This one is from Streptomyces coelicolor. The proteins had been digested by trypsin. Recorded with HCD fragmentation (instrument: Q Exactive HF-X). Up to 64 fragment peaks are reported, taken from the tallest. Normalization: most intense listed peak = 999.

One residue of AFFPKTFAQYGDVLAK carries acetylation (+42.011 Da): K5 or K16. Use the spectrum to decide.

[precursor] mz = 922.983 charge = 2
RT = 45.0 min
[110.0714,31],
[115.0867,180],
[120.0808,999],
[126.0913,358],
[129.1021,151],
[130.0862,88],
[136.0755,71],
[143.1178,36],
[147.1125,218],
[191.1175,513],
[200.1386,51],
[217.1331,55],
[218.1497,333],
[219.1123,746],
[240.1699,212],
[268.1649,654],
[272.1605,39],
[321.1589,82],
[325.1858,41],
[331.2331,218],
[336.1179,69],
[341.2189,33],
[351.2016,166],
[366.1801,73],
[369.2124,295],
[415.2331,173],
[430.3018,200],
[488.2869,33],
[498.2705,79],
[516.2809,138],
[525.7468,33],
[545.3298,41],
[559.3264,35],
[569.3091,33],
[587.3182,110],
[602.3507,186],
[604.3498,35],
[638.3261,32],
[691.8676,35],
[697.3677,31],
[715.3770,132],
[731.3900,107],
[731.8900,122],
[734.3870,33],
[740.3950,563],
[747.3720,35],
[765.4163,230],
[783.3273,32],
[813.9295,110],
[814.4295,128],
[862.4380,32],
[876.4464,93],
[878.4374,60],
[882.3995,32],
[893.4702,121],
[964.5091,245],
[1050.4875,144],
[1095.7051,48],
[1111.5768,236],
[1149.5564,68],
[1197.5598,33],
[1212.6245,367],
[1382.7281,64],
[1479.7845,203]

Evidence: y2+ at 218.1497, y9+ at 964.5091 and y11+ at 1212.6245. Fits K5. Does not fit K16. The site turns out to be K5: AFFPK[Acetyl]TFAQYGDVLAK.

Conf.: very strong, 99%
Fragment annotation:
* 120.0808 = F immonium
* 126.0913 = K(ac)-NH3 immonium
* 129.1021 = y1-H2O+
* 130.0862 = y1-NH3+
* 136.0755 = Y immonium
* 143.1178 = K(ac) immonium
* 147.1125 = y1+
* 191.1175 = a2+
* 200.1386 = y2-H2O+
* 218.1497 = y2+
* 219.1123 = b2+
* 240.1699 = PK[Acetyl]-CO internal
* 268.1649 = PK[Acetyl] internal
* 272.1605 = K[Acetyl]T internal
* 331.2331 = y3+
* 336.1179 = YGD internal
* 351.2016 = PK[Acetyl]T-H2O internal
* 366.1801 = b3+
* 369.2124 = PK[Acetyl]T internal
* 415.2331 = FPK[Acetyl] internal
* 430.3018 = y4+
* 516.2809 = FPK[Acetyl]T internal
* 545.3298 = y5+
* 587.3182 = PK[Acetyl]TFA internal
* 602.3507 = y6+
* 691.8676 = y12++
* 715.3770 = PK[Acetyl]TFAQ internal
* 731.3900 = y13-H2O++
* 731.8900 = y13-H2O++ iso1
* 734.3870 = b6+
* 740.3950 = y13++
* 765.4163 = y7+
* 813.9295 = y14++
* 814.4295 = y14++ iso1
* 876.4464 = y8-NH3+
* 893.4702 = y8+
* 964.5091 = y9+
* 1111.5768 = y10+
* 1212.6245 = y11+
* 1382.7281 = y12+
* 1479.7845 = y13+